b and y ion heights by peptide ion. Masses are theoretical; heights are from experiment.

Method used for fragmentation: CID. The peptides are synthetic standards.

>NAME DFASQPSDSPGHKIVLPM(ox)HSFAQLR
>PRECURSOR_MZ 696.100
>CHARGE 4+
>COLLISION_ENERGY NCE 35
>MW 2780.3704
244.153,20 (y4++);
263.103,275 (b2);
288.203,20 (y2);
334.140,285 (b3);
335.836,6 (y8+++);
361.203,3 (y6++);
368.187,2 (y9+++);
416.262,19 (y3);
421.172,165 (b4);
438.904,7 (y11+++);
452.206,16 (b13+++);
476.599,11 (y12+++);
487.299,31 (y4);
503.250,28 (y8++);
519.297,26 (y13+++);
522.923,15 (b15+++);
549.230,360 (b5);
551.777,123 (y9++);
560.618,21 (b16+++);
564.984,30 (y14+++);
608.319,99 (y10++);
616.342,97 (y16+++);
634.367,109 (y5);
645.352,236 (y17+++);
646.283,126 (b6);
657.853,264 (y11++);
687.667,184 (b19+++);
712.705,93 (y19+++);
714.395,52 (y12++);
716.677,58 (b20+++);
721.399,51 (y6);
733.315,45 (b7);
734.347,55 (b14++);
778.443,52 (y13++);
783.881,63 (b15++);
787.743,278 (y21+++);
789.379,58 (b22+++);
840.423,999 (b16++);
840.432,999 (y23+++);
846.972,35 (y14++);
848.342,44 (b8);
858.458,45 (y7);
869.760,23 (b24+++);
875.483,37 (y15++);
889.455,25 (y24+++);
924.009,78 (y16++);
935.374,37 (b9);
962.467,14 (b18++);
967.525,57 (y17++);
1005.493,9 (y8);
1025.039,24 (y18++);
1032.427,6 (b10);
1068.555,11 (y19++);
1074.513,6 (b20++);
1089.448,8 (b11);
1102.546,30 (y9);
1117.081,80 (y20++);
1181.110,1 (y21++);
1183.565,2 (b22++);
1215.630,6 (y10);
1224.626,1 (y22++);
1247.595,4 (b23++);
1260.145,1 (y23++);
1314.699,2 (y11)
$$$$

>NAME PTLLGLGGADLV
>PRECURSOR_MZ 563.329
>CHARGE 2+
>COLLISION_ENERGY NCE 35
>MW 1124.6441
199.108,5 (b2);
231.170,25 (y2);
312.192,38 (b3);
346.197,37 (y3);
417.234,19 (y4);
425.276,182 (b4);
474.256,53 (y5);
482.297,36 (b5);
531.277,840 (y6);
595.381,999 (b6);
644.361,34 (y7);
652.403,67 (b7);
701.383,261 (y8);
709.424,25 (b8);
780.461,104 (b9);
814.467,66 (y9);
895.488,197 (b10);
927.551,2 (y10);
1008.572,185 (b11);
1028.599,1 (y11)
$$$$

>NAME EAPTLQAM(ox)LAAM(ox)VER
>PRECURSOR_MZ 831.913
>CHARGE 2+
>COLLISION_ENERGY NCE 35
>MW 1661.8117
304.162,26 (y2);
399.187,5 (b4);
403.215,62 (y7++);
403.230,62 (y3);
512.252,26 (y9++);
512.271,26 (b5);
550.265,116 (y4);
576.281,7 (y10++);
621.302,219 (y5);
632.823,40 (y11++);
640.330,32 (b6);
683.347,2 (y12++);
692.340,157 (y6);
711.367,26 (b7);
731.873,999 (y13++);
767.392,22 (y14++);
805.424,95 (y7);
858.403,17 (b8);
952.459,119 (y8);
971.487,49 (b9);
1023.496,227 (y9);
1042.524,83 (b10);
1113.561,38 (b11);
1151.555,221 (y10);
1260.596,31 (b12);
1264.639,26 (y11);
1359.665,28 (b13);
1365.687,6 (y12);
1462.739,5 (y13);
1488.707,31 (b14)
$$$$

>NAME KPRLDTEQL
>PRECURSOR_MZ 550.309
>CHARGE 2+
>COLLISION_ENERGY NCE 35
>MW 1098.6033
226.155,8 (b2);
260.160,50 (y2);
305.687,1 (b5++);
356.211,7 (b6++);
382.256,15 (b3);
389.203,8 (y3);
420.732,80 (b7++);
437.735,3 (y7++);
484.762,999 (b8++);
486.261,20 (y8++);
490.251,40 (y4);
495.340,18 (b4);
605.278,3 (y5);
610.367,160 (b5);
711.415,24 (b6);
718.362,9 (y6);
840.457,206 (b7);
874.463,22 (y7);
968.516,16 (b8);
971.516,94 (y8)
$$$$

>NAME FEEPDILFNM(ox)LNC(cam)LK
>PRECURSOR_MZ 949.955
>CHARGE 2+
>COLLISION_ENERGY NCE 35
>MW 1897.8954
277.118,34 (b2);
406.161,84 (b3);
420.228,83 (y3);
503.214,5 (b4);
528.254,3 (y8++);
534.270,130 (y4);
584.796,12 (y9++);
618.241,43 (b5);
641.338,19 (y10++);
647.354,92 (y5);
698.852,6 (y11++);
731.325,273 (b6);
747.378,999 (y12++);
794.390,124 (y6);
811.899,214 (y13++);
844.409,302 (b7);
876.421,25 (y14++);
908.433,526 (y7);
991.477,232 (b8);
1055.501,763 (y8);
1105.520,58 (b9);
1168.585,858 (y9);
1252.555,48 (b10);
1281.669,137 (y10);
1365.640,85 (b11);
1396.696,37 (y11);
1479.682,65 (b12);
1493.749,417 (y12);
1622.792,53 (y13);
1639.713,27 (b13);
1751.834,1 (y14);
1752.797,58 (b14)
$$$$

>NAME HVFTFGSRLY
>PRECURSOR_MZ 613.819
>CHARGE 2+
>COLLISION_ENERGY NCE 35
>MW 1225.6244
182.081,16 (y1);
237.135,352 (b2);
295.165,19 (y2);
298.164,115 (y5++);
345.174,7 (b6++);
384.203,71 (b3);
422.222,8 (y7++);
451.266,32 (y3);
466.741,186 (b8++);
485.251,34 (b4);
495.756,6 (y8++);
523.283,235 (b9++);
538.298,90 (y4);
545.290,4 (y9++);
595.320,242 (y5);
632.319,30 (b5);
689.341,18 (b6);
742.388,126 (y6);
776.373,12 (b7);
843.436,201 (y7);
932.474,16 (b8);
990.504,999 (y8);
1045.558,21 (b9);
1089.573,92 (y9)
$$$$

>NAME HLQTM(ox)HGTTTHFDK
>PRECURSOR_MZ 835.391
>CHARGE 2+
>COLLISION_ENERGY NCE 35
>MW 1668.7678
251.150,62 (b2);
262.140,20 (y2);
379.209,35 (b3);
409.208,58 (y3);
480.257,50 (b4);
546.267,63 (y4);
627.292,72 (b5);
631.291,108 (b11++);
647.315,107 (y5);
704.825,194 (b12++);
710.320,60 (y12++);
748.362,131 (y6);
762.338,999 (b13++);
764.351,126 (b6);
766.862,390 (y13++);
821.372,47 (b7);
849.410,23 (y7);
906.432,206 (y8);
922.420,64 (b8);
1023.468,27 (b9);
1043.490,188 (y9);
1124.515,56 (b10);
1190.526,53 (y10);
1261.574,70 (b11);
1291.574,99 (y11);
1408.643,16 (b12);
1419.632,155 (y12);
1532.716,9 (y13)
$$$$

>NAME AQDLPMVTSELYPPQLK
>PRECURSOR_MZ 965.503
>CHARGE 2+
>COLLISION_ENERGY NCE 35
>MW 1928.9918
315.130,55 (b3);
388.255,6 (y3);
428.214,72 (b4);
485.308,46 (y4);
494.279,1 (y8++);
525.267,7 (b5);
582.361,999 (y5);
588.319,3 (y10++);
656.307,13 (b6);
703.373,1 (y12++);
745.424,207 (y6);
751.900,84 (y13++);
755.376,72 (b7);
808.442,50 (y14++);
856.423,38 (b8);
858.508,49 (y7);
865.955,13 (y15++);
929.985,6 (y16++);
943.455,38 (b9);
987.551,51 (y8);
1072.498,21 (b10);
1074.583,101 (y9);
1175.631,226 (y10);
1185.582,120 (b11);
1274.699,48 (y11);
1348.645,620 (b12);
1405.740,11 (y12);
1445.698,15 (b13);
1502.792,404 (y13);
1542.751,2 (b14);
1615.876,6 (y14);
1670.809,21 (b15);
1730.903,12 (y15);
1783.894,20 (b16)
$$$$

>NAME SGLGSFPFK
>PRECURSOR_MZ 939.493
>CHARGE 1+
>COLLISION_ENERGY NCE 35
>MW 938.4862
294.181,42 (y2);
315.166,11 (b4);
391.234,999 (y3);
402.198,5 (b5);
538.302,210 (y4);
549.267,44 (b6);
625.334,83 (y5);
646.320,22 (b7);
682.356,193 (y6);
793.388,41 (b8);
795.440,115 (y7);
852.461,31 (y8)
$$$$

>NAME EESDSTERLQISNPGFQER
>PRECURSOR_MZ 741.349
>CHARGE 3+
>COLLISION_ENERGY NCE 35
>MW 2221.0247
259.092,24 (b2);
290.148,9 (y4++);
304.162,24 (y2);
346.124,7 (b3);
367.185,417 (y6++);
424.206,71 (y7++);
432.220,66 (y3);
461.151,9 (b4);
467.691,42 (b8++);
467.723,42 (y8++);
524.233,82 (b9++);
524.265,82 (y9++);
548.183,11 (b5);
579.289,317 (y4);
588.262,104 (b10++);
588.294,104 (y10++);
636.310,731 (y5);
644.804,239 (b11++);
644.836,239 (y11++);
649.231,17 (b6);
688.320,76 (b12++);
722.886,43 (y12++);
733.363,999 (y6);
778.274,10 (b7);
787.408,76 (y13++);
793.868,16 (b14++);
822.379,10 (b15++);
837.932,105 (y14++);
847.406,258 (y7);
881.448,123 (y15++);
895.913,21 (b16++);
934.375,435 (b8);
934.438,435 (y8);
938.961,90 (y16++);
959.943,4 (b17++);
982.477,437 (y17++);
1024.464,18 (b18++);
1046.998,40 (y18++);
1047.459,207 (b9);
1047.522,207 (y9);
1175.517,69 (b10);
1175.580,69 (y10);
1288.602,15 (b11);
1288.664,15 (y11);
1375.634,13 (b12);
1489.677,23 (b13);
1674.856,1 (y14)
$$$$

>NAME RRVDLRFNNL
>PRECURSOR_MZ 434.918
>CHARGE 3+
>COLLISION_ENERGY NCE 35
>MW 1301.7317
132.102,15 (y1);
157.108,41 (b2++);
206.643,19 (b3++);
246.145,11 (y2);
264.156,999 (b4++);
313.210,35 (b2);
332.182,11 (y5++);
388.724,121 (y6++);
398.749,56 (b6++);
412.278,21 (b3);
446.238,1 (y7++);
495.772,2 (y8++);
507.256,25 (y4);
527.305,28 (b4);
529.304,146 (b8++);
573.823,4 (y9++);
586.326,123 (b9++);
640.389,5 (b5);
663.357,55 (y5);
776.441,288 (y6);
796.490,1 (b6);
891.468,5 (y7);
990.537,5 (y8);
1146.638,1 (y9)
$$$$

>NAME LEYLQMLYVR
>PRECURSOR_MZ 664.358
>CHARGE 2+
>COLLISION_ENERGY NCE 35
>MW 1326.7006
243.134,246 (b2);
274.187,140 (y2);
405.221,57 (y6++);
406.197,298 (b3);
437.251,999 (y3);
461.763,3 (y7++);
519.281,161 (b4);
543.294,332 (y8++);
550.335,317 (y4);
607.816,27 (y9++);
647.340,239 (b5);
681.375,517 (y5);
778.380,179 (b6);
809.434,622 (y6);
891.464,662 (b7);
922.518,299 (y7);
1054.528,214 (b8);
1085.581,858 (y8);
1153.596,206 (b9);
1214.624,22 (y9)
$$$$

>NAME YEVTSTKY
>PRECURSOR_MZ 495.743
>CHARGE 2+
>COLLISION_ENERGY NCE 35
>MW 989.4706
182.081,94 (y1);
293.113,664 (b2);
300.155,2 (y5++);
310.176,40 (y2);
349.690,11 (y6++);
392.182,166 (b3);
405.206,43 (b7++);
411.224,44 (y3);
498.256,12 (y4);
580.261,18 (b5);
599.304,471 (y5);
681.309,47 (b6);
698.372,999 (y6);
809.404,181 (b7);
827.415,53 (y7)
$$$$

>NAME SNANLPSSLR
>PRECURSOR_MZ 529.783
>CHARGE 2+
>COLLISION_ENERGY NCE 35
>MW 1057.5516
175.119,20 (y1);
202.082,75 (b2);
273.119,54 (b3);
280.164,1 (y5++);
288.203,16 (y2);
336.706,1 (y6++);
375.235,13 (y3);
387.162,51 (b4);
429.246,26 (y8++);
462.267,21 (y4);
486.267,10 (y9++);
500.246,424 (b5);
559.320,999 (y5);
597.299,7 (b6);
672.404,129 (y6);
684.331,7 (b7);
771.363,4 (b8);
786.447,151 (y7);
857.484,130 (y8);
884.447,17 (b9);
971.527,1 (y9)
$$$$